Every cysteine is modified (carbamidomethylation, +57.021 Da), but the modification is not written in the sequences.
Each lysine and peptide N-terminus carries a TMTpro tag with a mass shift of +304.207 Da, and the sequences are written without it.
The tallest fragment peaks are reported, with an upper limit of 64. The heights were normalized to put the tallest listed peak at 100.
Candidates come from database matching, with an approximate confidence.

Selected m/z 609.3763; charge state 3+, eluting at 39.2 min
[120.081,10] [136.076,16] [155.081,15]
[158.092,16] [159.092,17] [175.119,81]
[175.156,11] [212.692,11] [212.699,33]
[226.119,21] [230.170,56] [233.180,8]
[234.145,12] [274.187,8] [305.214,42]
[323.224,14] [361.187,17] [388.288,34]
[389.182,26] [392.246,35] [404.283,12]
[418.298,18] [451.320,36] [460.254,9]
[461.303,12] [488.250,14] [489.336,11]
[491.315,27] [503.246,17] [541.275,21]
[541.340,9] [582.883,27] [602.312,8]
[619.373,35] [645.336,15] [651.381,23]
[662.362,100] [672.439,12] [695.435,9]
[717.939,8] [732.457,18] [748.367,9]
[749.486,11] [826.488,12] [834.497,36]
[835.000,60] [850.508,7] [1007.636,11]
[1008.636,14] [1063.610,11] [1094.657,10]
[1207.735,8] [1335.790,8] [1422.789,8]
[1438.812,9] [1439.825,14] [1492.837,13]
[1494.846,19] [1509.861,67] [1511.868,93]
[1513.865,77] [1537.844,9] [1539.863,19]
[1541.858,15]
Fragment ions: y1 +R (175.12); y2 +V (274.19); y6 (662.36); y7 +K (1094.66); y8 +L (1207.74); y10(2+) +VQ (717.94); b1 +S (392.25); b2 +V (491.32); b3 +Q (619.37); b4 +L (732.46); b5(2+) +K (582.88); b8(2+) +PGA (695.44); y1-NH3 (158.09); y6-NH3 (645.34); internal PGA (226.12); internal PGAY (389.18); internal PGAYV (488.25); imm. Y (136.08); tag ion (305.21)
Proposed peptides: {"SVQLKPGAYVR": "confident"}
PTMs: only the fixed ones | Elemental formula: C71[13C]14H142N18[15N]4O21 | Share of listed intensity explained: 35% | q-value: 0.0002 | Stretches of unproven order: P6-A8

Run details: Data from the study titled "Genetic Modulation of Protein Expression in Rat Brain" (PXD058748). Origin (species): Rattus norvegicus. Recorded for this sample: material: whole brain. Proteins were proteolysed with trypsin. Measured on Orbitrap Fusion (HCD).